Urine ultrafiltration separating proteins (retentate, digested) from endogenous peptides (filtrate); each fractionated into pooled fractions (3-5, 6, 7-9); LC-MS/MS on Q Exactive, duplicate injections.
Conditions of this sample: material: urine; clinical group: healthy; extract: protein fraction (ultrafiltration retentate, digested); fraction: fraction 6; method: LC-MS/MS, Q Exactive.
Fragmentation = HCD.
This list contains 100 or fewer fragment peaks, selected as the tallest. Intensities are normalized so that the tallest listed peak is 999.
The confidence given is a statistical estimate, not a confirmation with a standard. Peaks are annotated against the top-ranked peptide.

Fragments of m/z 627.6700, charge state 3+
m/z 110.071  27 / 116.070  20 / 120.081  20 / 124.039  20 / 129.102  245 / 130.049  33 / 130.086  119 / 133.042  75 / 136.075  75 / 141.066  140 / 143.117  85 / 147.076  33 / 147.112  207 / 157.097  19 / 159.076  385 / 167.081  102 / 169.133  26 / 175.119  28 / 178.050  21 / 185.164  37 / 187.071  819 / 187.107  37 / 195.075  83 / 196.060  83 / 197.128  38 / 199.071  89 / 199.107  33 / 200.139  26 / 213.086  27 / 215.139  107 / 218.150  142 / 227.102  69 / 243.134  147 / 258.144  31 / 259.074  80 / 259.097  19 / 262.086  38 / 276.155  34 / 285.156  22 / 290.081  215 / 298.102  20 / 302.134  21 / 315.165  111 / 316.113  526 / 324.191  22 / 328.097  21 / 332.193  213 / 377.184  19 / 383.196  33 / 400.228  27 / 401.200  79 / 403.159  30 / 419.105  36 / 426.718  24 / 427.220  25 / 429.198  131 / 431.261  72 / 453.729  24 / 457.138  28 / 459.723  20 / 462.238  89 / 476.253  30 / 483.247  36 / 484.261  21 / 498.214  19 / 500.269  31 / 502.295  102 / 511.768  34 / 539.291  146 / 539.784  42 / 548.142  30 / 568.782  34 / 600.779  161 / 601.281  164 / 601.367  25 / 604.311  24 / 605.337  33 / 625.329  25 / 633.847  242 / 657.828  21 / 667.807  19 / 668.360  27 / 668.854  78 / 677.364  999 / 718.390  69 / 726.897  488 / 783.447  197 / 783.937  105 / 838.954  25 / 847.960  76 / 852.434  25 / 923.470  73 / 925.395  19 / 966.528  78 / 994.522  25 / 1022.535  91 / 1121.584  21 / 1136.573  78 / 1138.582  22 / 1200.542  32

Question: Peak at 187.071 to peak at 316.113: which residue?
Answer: The spacing comes out at 129.042. That corresponds to glutamate (E), residue mass 129.043.

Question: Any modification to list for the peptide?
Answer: No modifications to list.

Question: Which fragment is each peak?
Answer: 147.112 y1; 218.150 y2; 332.193 y3; 431.261 y4; 502.295 y5; 601.367 y6; 966.528 y10; 605.337 y12(2+); 633.847 y13(2+); 677.364 y14(2+); 726.897 y15(2+); 783.447 y16(2+); 847.960 y17(2+); 187.071 b2; 316.113 b3; 429.198 b4; 129.102 y1-18; 130.086 y1-17; 200.139 y2-18; 315.165 y3-17; 625.329 y13-17(2+); 668.360 y14-18(2+); 668.854 y14-17(2+); 718.390 y15-17(2+); 838.954 y17-18(2+); 298.102 b3-18; 159.076 a2; 401.200 a4; 187.107 VS internal; 215.139 EL-28 internal; 243.134 EL internal; 285.156 NVA internal; 400.228 VSGR internal

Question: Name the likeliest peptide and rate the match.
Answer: GEELVSGRSPGPNVAVNAK (90%)

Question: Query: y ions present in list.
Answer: y1, y2, y3, y4, y5, y6, y10, y12, y13, y14, y15, y16 and y17.

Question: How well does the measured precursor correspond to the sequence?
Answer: Calculation gives m/z 627.6657, hence an error of +6.9 ppm.